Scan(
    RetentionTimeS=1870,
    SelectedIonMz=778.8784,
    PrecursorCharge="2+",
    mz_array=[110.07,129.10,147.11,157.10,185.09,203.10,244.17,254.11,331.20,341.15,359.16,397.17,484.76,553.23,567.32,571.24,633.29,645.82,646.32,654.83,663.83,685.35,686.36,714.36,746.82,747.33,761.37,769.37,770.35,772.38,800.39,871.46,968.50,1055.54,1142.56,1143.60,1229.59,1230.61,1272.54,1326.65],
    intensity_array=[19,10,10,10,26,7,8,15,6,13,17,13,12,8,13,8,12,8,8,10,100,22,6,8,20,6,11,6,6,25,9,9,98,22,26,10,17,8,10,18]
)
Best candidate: ETPSSSPVSPQESPK (0.99)
Modified residues: none; Monoisotopic mass: 1555.7366 Da; Precursor mass error: +3.6 ppm; Backbone bonds with an ion: 12 of 14; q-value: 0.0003; Neutral mass: 1555.742 Da; Order taken from the database: P10-E12
Matched peaks: 129.10 is y1-H2O+, 147.11 is y1+, 157.10 is PS-CO internal, 185.09 is PS internal, 203.10 is a2+, 244.17 is y2+, 331.20 is y3+, 359.16 is PSSS internal, 397.17 is b4-H2O+, 484.76 is y9++, 571.24 is b6-H2O+, 654.83 is y13-H2O++, 663.83 is y13++, 685.35 is y6+, 714.36 is y14++, 770.35 is parent-NH3++, 772.38 is y7+, 871.46 is y8+, 968.50 is y9+, 1055.54 is y10+, 1142.56 is y11+, 1229.59 is y12+, 1326.65 is y13+

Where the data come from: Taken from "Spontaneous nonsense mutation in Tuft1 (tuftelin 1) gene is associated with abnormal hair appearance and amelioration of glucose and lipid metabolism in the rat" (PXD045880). Sampled organism(s): Rattus norvegicus. Recorded for this sample: strain: BXH6 recombinant inbred; material: liver; genotype: wild type. The protease used was trypsin. The peptide ions were fragmented by HCD; the mass spectrometer was Orbitrap Exploris 480.